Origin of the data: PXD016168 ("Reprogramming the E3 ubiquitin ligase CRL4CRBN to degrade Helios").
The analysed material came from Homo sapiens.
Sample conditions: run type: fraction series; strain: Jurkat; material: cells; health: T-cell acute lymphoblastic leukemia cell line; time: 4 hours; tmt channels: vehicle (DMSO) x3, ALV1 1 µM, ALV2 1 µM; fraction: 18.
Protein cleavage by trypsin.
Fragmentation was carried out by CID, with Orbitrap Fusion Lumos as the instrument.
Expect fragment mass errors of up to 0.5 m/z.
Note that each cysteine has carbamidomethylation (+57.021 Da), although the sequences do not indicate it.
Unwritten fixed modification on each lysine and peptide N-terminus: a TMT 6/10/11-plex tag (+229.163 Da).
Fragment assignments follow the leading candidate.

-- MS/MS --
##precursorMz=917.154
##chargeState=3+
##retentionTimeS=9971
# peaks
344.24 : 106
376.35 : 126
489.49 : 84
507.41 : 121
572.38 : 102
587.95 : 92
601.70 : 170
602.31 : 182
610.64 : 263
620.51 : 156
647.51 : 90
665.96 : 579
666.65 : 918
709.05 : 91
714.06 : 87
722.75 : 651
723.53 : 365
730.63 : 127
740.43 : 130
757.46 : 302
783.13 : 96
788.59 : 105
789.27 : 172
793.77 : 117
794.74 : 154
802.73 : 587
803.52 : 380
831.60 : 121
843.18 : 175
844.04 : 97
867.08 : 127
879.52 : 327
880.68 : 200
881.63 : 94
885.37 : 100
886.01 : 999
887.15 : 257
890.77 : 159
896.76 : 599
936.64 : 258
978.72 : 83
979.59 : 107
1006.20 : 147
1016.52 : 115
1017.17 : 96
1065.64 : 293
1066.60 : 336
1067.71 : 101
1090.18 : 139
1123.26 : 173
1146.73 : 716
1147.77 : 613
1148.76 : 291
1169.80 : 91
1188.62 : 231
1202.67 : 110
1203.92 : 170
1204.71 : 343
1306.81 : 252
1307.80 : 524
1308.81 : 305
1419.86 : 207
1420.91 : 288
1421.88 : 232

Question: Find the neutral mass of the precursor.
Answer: Taking the proton mass 1.00728 off the m/z and then multiplying by 3 gives 2748.440 Da.

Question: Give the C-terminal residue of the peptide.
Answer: Lysine, symbol K.

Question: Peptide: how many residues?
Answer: The peptide is 20 residues long.

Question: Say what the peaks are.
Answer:
  344.24 b_1
  376.35 y_1
  507.41 y_2
  572.38 b_3
  620.51 y_3
  665.96 b_10++
  722.75 b_11++
  740.43 b_5
  802.73 b_12++
  843.18 y_12++
  879.52 y_5
  880.68 y_5 M+1
  978.72 y_6
  1065.64 b_8 or b_17++
  1146.73 y_8
  1147.77 y_8 M+1
  1202.67 b_9
  1203.92 y_19++
  1306.81 y_9
  1419.86 y_10

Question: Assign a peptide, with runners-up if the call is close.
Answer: NPMPAPVEHQICPAVCVLMK (high, 99%)

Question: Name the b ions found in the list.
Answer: b1, b3, b5, b9, b10, b11 and b12.

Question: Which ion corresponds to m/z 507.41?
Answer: The ion y_2 accounts for m/z 507.41: the last 2 residues (MK), charge 1+.